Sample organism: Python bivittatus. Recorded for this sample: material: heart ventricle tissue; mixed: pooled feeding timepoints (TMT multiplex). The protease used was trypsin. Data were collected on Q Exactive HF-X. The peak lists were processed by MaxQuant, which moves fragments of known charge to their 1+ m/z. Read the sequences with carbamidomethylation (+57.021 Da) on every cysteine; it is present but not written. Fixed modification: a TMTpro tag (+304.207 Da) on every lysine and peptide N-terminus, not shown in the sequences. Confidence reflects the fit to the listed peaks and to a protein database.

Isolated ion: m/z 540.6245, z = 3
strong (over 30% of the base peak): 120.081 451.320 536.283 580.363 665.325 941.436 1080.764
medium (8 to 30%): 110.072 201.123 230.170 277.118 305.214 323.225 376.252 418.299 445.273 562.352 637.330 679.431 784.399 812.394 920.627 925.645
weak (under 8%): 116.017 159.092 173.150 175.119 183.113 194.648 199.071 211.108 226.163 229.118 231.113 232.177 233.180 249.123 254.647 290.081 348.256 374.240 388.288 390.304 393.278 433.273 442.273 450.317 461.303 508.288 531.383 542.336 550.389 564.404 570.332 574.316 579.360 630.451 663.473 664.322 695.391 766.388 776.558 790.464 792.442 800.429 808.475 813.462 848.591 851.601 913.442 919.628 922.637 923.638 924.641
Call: ACEFEVEK
Chance of being right: 99%
Modified residues: only the fixed ones | Calculated mass: 1618.8522 Da | Precursor mass error: -0.3 ppm | Intensity explained: 70% | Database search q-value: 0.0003 | Source protein: Titin (TTN, A0A9F5I8Y1)
Labelled peaks:
y1 451.32
y1^2+ 226.16
y2 580.36
y3 679.43
y4 808.48
b1 376.25
b2 536.28
b3 665.33
b4 812.39
b5 941.44
y2-18 562.35
y4-18 790.46
a1 348.26
a2 508.29
a3 637.33
a4 784.40
a5 913.44
internal-EV-28 201.12
internal-EV-18 211.11
internal-EV 229.12
internal-EF-28 249.12
internal-EF 277.12
internal-CE 290.08
Imm-F 120.08
intact tag 305.21